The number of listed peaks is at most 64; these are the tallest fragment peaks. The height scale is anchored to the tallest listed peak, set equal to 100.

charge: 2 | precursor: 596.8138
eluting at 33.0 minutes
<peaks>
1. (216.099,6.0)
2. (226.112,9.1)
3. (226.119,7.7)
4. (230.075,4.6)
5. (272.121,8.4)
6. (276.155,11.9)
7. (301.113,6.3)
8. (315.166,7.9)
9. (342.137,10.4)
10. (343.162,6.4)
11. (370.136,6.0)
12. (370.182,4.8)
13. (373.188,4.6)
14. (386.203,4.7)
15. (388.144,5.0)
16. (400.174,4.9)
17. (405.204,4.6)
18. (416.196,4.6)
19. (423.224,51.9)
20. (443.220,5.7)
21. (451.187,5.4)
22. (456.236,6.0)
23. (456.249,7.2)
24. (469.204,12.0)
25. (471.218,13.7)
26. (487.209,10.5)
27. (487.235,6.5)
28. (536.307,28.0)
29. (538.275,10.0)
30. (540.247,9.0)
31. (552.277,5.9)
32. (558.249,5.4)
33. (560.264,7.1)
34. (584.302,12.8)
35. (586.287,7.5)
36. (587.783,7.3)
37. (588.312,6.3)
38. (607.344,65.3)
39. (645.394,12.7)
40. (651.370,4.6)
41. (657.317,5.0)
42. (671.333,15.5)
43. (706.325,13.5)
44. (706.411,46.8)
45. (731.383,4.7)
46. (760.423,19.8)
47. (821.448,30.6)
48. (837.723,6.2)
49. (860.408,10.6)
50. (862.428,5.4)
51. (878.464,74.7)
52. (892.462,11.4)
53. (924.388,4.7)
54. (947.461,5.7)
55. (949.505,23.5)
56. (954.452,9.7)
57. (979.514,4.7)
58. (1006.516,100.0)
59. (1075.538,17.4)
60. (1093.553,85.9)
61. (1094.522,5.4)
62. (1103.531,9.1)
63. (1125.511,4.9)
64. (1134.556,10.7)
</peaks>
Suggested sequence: VSGAGDVAIFEK, secure
Precursor mass error: -0.4 ppm
Matched intensity: 66%
Protein match: Pyruvate, phosphate dikinase (CCNA_01538, A0A0H3C7L8)
Observed mass: 1191.613 Da
Ions assigned: 276.155 = y2; 423.224 = y3; 536.307 = y4; 607.344 = y5; 706.411 = y6; 821.448 = y7; 878.464 = y8; 949.505 = y9; 1006.516 = y10; 1093.553 = y11; 315.166 = b4; 487.209 = b6; 586.287 = b7; 657.317 = b8; 1075.538 = y11-H2O; 538.275 = y11-H2O 2+; 226.119 = b3-H2O; 469.204 = b6-H2O; 588.312 = prec-NH3 2+; 216.099 = internal SGA; 301.113 = internal GAGD; 343.162 = internal AGDV

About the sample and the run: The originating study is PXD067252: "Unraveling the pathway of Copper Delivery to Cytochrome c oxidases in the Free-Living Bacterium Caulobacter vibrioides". Material from Caulobacter vibrioides NA1000 was analysed. Sample conditions: strain: NA1000; material: whole cells. The protease here was trypsin. The spectra were recorded on timsTOF Pro.